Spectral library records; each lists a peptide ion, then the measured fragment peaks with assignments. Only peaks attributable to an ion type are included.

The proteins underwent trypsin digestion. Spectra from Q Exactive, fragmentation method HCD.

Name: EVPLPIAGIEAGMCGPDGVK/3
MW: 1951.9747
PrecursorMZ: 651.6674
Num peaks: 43
143.118 14 int GI-CO
147.113 17 y1
155.081 7 int GP
171.113 9 int GI
183.149 100 int PL-CO
201.123 84 a2
211.108 11 b2-H2O
211.144 50 int PL
213.087 7 int PD
229.118 20 b2
235.057 5 int MC
243.134 5 int IE
246.182 4 y2
258.109 4 int EAG
270.109 15 int GPD
282.181 26 int PIA
292.079 5 int GMC
300.156 5 int GIE
303.203 36 y3
308.160 16 b3-H2O
308.197 9 int PLP
326.171 9 b3
339.203 30 int PIAG
371.194 4 int AGIE
373.118 5 int CGPD
421.245 6 b4-H2O
421.282 14 int PLPI
452.287 9 int PIAGI
492.320 12 int PLPIA
515.283 15 y5
549.340 32 int PLPIAG
554.296 5 y6-H2O
572.304 34 y6
581.329 10 int PIAGIE
631.382 4 b6-H2O
675.313 49 y7
777.451 9 b8
806.353 7 y8
863.375 34 y9
934.414 16 y10
1063.459 10 y11
1233.560 6 y13
1304.604 5 y14
Assignment confidence: 0.99

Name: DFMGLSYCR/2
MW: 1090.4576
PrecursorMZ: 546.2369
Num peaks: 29
86.097 34 imm(L/I)
88.040 5 a1
104.053 37 imm(M)
112.087 3 imm(R-NH3)
120.081 36 imm(F)
136.076 9 imm(Y)
143.118 3 int GL-CO
158.092 3 y1-NH3
171.113 2 int GL
173.129 2 int LS-CO
175.119 13 y1
189.069 5 int MG
201.123 2 int LS
223.108 4 int SY-CO
235.108 100 a2
245.092 2 b2-H2O
251.103 2 int SY
258.145 3 int GLS
261.102 6 y2-NH3
263.103 24 b2
278.128 2 y2
302.154 1 int MGL
424.165 2 y3-NH3
441.192 3 y3
451.165 1 b4
528.224 12 y4
641.308 4 y5
698.329 19 y6
829.370 7 y7
Assignment confidence: 0.99